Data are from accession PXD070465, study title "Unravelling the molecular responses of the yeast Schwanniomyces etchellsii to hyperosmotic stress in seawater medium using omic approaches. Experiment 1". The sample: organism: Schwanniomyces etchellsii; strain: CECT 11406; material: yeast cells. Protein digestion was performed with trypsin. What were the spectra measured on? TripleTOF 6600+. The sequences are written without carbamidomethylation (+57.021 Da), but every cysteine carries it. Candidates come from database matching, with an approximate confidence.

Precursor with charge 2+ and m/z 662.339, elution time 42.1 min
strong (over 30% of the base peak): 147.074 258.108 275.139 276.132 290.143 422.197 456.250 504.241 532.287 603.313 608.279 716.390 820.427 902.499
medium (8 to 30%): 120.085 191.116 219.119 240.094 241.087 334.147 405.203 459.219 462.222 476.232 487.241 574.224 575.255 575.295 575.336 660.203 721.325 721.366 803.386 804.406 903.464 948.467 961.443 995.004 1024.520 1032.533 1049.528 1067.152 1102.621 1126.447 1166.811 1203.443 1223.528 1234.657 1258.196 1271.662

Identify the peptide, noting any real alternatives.
AFADVVLWFQQ
Reliability: almost certain

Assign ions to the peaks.
y1 +Q: 147.074
y2 +Q: 275.139
y3 +F: 422.197
y4 +W: 608.279
y5 +L: 721.366
y6 +V: 820.427
b3 +AFA: 290.143
b5 +DV: 504.241
b6 +V: 603.313
b7 +L: 716.390
b9 +WF: 1049.528
y2-NH3: 258.108
y6-NH3: 803.386
a2: 191.116
int(FQ): 276.132
int(LWFQ): 575.295

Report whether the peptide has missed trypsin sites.
No missed sites.

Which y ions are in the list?
y1, y2, y3, y4, y5 and y6.

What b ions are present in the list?
b3, b5, b6, b7 and b9.

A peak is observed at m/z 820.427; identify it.
It is y6 at m/z 820.427: the last 6 residues (VLWFQQ), charge 1+.